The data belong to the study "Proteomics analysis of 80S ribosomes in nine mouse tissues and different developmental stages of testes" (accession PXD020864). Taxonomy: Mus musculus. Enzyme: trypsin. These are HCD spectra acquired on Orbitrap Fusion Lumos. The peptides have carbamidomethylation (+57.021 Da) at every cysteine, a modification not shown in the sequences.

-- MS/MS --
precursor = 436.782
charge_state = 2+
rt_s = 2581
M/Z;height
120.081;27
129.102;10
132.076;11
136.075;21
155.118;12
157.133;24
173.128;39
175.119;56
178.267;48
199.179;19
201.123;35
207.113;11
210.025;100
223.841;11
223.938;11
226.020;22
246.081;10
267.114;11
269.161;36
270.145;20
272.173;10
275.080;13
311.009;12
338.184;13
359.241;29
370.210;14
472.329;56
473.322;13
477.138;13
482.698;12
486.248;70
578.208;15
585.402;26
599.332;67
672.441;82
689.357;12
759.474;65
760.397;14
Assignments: 175.119 [y1 +R]; 359.241 [y3 +LA]; 472.329 [y4 +I]; 672.441 [y6 +SI]; 759.474 [y7 +S]; 201.123 [b2 +LS]; 270.145 [b3-H2O]; 173.128 [a2]
Peptide: LSSIILAR [high]
Mods: none; Molecular formula: C39H73N11O11; Theoretical neutral mass: 871.5491 Da; Backbone bonds with an ion: 5 of 7; Protein match: Nuclear pore membrane glycoprotein 210-like (Nup210l, Q9D2F7); Order taken from the database: S3-I4, L6-A7